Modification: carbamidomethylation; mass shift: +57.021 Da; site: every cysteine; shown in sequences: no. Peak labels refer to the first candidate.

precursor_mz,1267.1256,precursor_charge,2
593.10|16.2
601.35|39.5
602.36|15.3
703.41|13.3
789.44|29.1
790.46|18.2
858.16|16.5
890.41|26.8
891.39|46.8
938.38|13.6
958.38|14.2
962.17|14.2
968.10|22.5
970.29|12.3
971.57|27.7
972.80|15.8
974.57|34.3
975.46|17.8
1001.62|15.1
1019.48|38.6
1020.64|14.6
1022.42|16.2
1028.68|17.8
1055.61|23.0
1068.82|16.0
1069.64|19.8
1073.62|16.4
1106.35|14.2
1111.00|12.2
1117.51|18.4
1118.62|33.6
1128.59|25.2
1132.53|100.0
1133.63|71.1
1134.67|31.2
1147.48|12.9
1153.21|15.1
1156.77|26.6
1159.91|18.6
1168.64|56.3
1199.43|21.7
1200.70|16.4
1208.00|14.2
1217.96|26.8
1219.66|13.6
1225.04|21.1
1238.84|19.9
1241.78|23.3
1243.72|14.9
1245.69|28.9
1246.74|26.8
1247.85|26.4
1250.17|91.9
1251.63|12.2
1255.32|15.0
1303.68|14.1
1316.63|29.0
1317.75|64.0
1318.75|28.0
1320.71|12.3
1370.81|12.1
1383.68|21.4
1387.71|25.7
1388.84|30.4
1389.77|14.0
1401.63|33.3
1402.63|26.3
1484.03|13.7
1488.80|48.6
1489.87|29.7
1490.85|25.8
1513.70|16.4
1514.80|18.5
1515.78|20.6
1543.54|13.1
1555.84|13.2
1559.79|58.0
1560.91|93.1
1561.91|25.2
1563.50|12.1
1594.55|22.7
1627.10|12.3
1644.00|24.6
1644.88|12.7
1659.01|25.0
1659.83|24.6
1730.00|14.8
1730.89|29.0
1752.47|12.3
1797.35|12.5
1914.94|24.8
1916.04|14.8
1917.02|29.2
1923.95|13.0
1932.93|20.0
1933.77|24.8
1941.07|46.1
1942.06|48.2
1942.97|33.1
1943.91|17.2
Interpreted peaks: y(6) at 601.35 | y(8) at 789.44 | y(9) at 890.41 | y(10) at 1019.48 | y(11) at 1132.53 | y(12) at 1245.69 | y(13) at 1316.63 | y(14) at 1387.71 | y(15) at 1488.80 | y(16) at 1559.79 | y(17) at 1659.01 | y(18) at 1730.00 | y(20) at 1941.07 | y(21) 2+ at 1028.68 | b(6) at 593.10 | b(10) at 974.57 | b(15) at 1401.63 | b(16) at 1514.80 | b(20) at 1932.93 | b(12)-H2O at 1128.59 | b(15)-H2O at 1383.68 | b(20)-H2O at 1914.94 | y(6) isotope at 602.36 | y(8) isotope at 790.46 | b(10) isotope at 975.46 | y(10) isotope at 1020.64 | y(11) isotope at 1133.63 | y(12) isotope at 1246.74 | b(15) isotope at 1402.63 | y(15) isotope at 1489.87 | b(16) isotope at 1515.78 | y(17) isotope at 1659.83 | b(20)-H2O isotope at 1916.04 | b(20) isotope at 1933.77 | y(20) isotope at 1942.06
Ranked matches:
1. SEGGFDPNAVATAAILETSTPSVNGK (confident, 99%)
Mods: none
Monoisotopic mass: 2532.2344 Da
Cleavages seen: 14 of 25
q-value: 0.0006
Protein: 23 kDa subunit of oxygen evolving system of photosystem II (KP509_27G052700, A0A8T2RIV1)
Organism: Ceratopteris richardii
Order taken from the database: S1-F5, P7-N8, S19-T20, P21-K26

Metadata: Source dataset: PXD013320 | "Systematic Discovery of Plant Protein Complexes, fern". The sample analysed here came from Ceratopteris richardii. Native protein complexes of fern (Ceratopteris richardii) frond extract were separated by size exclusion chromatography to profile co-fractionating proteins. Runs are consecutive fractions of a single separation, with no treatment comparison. The sample: run type: fraction series; material: frond extract; extract: native extract, size exclusion chromatography. The protein sample was treated with trypsin for digestion. Spectra from Orbitrap Fusion. The fragment scans are low resolution (about ±0.5 m/z).